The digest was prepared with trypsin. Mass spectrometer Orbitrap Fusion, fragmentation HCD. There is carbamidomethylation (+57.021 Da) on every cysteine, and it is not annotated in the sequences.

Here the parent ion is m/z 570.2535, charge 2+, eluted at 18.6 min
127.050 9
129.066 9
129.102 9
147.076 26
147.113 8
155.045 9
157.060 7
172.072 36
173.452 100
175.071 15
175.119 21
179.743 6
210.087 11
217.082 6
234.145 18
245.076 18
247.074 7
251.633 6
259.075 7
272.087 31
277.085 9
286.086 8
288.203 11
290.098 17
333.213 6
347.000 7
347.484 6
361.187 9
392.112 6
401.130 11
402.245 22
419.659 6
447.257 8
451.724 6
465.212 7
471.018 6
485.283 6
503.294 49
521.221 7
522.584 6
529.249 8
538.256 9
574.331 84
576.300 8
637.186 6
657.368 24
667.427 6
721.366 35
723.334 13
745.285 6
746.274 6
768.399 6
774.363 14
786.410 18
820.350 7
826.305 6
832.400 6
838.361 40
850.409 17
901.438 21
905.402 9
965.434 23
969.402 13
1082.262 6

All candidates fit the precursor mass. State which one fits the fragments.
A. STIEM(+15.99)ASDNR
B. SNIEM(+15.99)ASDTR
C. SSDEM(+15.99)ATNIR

C, i.e. SSDEM(+15.99)ATNIR.

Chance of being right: 0.99
Marked peaks:
y1: 175.119
y2: 288.203
y3: 402.245
y4: 503.294
y5: 574.331
y6: 721.366
y6(2+): 361.187
y7: 850.409
y8: 965.434
b2: 175.071
b3: 290.098
y4-H2O: 485.283
y6-CH4SO: 657.368
y7-CH4SO: 786.410
y7-H2O: 832.400
y8-CH4SO: 901.438
b2-H2O: 157.060
b3-H2O: 272.087
b4-H2O: 401.130
a2: 147.076
precursor-CH4SO(2+): 538.256
internal DE-CO: 217.082
internal DE: 245.076
internal EM(+15.99)-H2O: 259.075
internal EM(+15.99): 277.085
internal DEM(+15.99): 392.112